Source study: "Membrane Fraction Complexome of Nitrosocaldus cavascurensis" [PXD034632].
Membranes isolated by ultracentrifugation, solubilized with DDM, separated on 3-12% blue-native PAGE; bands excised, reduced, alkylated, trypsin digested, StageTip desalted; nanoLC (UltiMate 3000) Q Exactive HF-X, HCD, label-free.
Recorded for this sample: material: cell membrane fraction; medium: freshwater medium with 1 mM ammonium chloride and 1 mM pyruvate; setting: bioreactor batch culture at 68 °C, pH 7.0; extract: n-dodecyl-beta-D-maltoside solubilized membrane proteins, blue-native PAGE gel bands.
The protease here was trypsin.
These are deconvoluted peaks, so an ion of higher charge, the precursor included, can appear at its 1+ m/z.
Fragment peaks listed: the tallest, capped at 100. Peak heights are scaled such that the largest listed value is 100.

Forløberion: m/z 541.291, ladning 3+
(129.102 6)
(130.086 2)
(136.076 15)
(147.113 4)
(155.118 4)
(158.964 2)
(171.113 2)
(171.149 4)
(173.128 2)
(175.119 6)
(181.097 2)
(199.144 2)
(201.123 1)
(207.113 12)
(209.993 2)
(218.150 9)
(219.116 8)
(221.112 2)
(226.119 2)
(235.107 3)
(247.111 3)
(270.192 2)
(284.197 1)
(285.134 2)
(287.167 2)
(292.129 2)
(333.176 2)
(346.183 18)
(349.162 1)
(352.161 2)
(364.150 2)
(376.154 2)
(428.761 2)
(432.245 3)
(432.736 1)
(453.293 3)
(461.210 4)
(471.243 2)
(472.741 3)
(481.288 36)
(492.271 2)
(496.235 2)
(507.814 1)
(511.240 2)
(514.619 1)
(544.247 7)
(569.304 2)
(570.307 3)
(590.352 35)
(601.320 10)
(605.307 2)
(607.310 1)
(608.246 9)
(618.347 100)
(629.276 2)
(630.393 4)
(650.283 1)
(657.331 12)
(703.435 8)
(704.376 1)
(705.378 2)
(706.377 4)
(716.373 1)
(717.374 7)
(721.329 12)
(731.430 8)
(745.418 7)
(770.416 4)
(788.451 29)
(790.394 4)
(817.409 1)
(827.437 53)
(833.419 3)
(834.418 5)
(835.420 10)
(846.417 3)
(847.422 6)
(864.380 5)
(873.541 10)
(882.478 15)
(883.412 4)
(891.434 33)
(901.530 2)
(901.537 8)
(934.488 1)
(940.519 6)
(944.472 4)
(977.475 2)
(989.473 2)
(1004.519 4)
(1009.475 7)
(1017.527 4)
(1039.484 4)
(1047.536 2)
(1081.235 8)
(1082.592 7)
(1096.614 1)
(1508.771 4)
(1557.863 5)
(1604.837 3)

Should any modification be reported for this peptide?
Yes. The peptide carries the following: oxidation on M10.

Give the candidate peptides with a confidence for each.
{"RIPNHIGIIM[+15.9949]DGNR": "secure"}

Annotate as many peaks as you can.
175.12 y1; 346.18 y3; 461.21 y4; 608.25 y5; 721.33 y6; 834.42 y7; 891.43 y8; 1004.52 y9; 270.19 b2; 481.29 b4; 618.35 b5; 731.43 b6; 788.45 b7; 901.54 b8; 507.81 b9^2+; 544.25 y5-CH4SO; 657.33 y6-CH4SO; 352.16 y6-H2O^2+; 770.42 y7-CH4SO; 827.44 y8-CH4SO; 940.52 y9-CH4SO; 601.32 b5-NH3; 453.29 a4; 590.35 a5; 703.44 a6; 873.54 a8; 171.11 internal IG; 284.20 internal IGI; 349.16 internal PNH; 376.15 internal IM[+15.9949]D

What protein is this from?
Tritrans,polycis-undecaprenyl-diphosphate synthase (geranylgeranyl-diphosphate specific) (uppS, A0A2K5APZ6), residues 33 to 46.

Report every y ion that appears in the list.
y1, y3, y4, y5, y6, y7, y8 and y9.